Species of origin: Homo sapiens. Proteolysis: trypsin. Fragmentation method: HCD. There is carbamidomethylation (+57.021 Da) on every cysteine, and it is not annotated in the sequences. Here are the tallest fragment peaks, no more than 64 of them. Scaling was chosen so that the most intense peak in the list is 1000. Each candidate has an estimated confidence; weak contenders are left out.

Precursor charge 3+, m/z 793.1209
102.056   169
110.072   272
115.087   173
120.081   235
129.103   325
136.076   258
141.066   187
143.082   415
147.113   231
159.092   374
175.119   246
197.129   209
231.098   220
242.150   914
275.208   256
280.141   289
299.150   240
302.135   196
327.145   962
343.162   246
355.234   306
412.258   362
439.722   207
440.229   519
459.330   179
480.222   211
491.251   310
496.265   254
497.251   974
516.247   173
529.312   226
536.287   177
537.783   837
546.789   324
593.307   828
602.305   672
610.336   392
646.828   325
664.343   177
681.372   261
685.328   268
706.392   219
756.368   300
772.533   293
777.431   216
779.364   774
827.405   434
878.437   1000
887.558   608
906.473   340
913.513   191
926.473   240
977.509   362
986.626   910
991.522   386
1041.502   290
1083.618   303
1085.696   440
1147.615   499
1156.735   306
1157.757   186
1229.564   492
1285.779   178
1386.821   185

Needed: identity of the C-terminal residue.
Lysine [K].

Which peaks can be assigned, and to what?
102.056 is immonium E, 110.072 is immonium H, 115.087 is a1, 129.103 is y1-H2O, 143.082 is b1, 147.113 is y1, 231.098 is TE internal, 275.208 is y2, 280.141 is b2, 302.135 is TEA internal, 439.722 is b8²⁺, 459.330 is y4, 480.222 is b4, 496.265 is b9²⁺, 537.783 is b10-H2O²⁺, 546.789 is b10²⁺, 593.307 is b5, 602.305 is b11-H2O²⁺, 646.828 is b12²⁺, 664.343 is b6, 772.533 is y7, 779.364 is b7, 878.437 is b8, 887.558 is y8, 986.626 is y9, 991.522 is b9, 1085.696 is y10, 1156.735 is y11, 1285.779 is y12, 1386.821 is y13

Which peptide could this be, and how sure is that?
[Carbamyl]-VHAELADVLTEAVVDSILAIKK
Assignment confidence: 99%

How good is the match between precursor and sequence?
The calculated value is m/z 793.1161, and the resulting error is +6.1 ppm.

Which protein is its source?
T-complex protein 1 subunit zeta (CCT6A, P40227), residues 160 to 181.

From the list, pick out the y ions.
y1, y2, y4, y7, y8, y9, y10, y11, y12 and y13.

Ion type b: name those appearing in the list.
b1, b2, b4, b5, b6, b7, b8, b9, b10 and b12.